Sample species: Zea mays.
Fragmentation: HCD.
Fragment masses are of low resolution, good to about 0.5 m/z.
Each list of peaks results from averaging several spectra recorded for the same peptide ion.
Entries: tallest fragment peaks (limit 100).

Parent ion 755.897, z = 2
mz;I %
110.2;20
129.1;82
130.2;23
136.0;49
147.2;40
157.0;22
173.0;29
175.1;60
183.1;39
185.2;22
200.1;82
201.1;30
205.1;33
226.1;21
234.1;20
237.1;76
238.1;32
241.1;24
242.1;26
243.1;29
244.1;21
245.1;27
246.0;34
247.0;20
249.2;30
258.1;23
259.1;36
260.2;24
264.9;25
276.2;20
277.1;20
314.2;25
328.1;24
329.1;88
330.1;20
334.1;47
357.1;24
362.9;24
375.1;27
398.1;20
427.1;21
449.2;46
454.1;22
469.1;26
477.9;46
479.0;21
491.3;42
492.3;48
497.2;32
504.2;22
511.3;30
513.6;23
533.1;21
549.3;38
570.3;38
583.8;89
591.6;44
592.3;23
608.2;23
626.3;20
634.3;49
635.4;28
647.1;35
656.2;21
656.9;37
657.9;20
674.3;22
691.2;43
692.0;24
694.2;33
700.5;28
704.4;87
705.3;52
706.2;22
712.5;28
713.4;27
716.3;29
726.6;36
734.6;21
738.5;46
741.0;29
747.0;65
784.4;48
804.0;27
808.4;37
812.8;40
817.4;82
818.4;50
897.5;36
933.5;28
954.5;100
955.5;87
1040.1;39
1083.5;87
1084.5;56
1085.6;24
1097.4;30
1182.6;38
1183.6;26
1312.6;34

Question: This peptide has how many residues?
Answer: 13 amino acid residues.

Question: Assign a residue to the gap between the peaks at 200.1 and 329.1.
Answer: The interval measures 129.0 and matches glutamate (E), residue mass 129.0.

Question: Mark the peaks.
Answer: 175.1 y1; 276.2 y2; 375.1 y3; 504.2 y4; 704.4 y6; 817.4 y7; 954.5 y8; 477.9 y8 2+; 1083.5 y9; 1182.6 y10; 200.1 b2; 329.1 b3; 157.0 y1-H2O; 258.1 y2-H2O; 183.1 b2-NH3; 747.0 precursor-H2O 2+; 110.2 immonium H; 705.3 y6 isotope; 818.4 y7 isotope; 1084.5 y9 isotope; 1183.6 y10 isotope

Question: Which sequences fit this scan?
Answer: AQEVEHLTVEVTR (very high)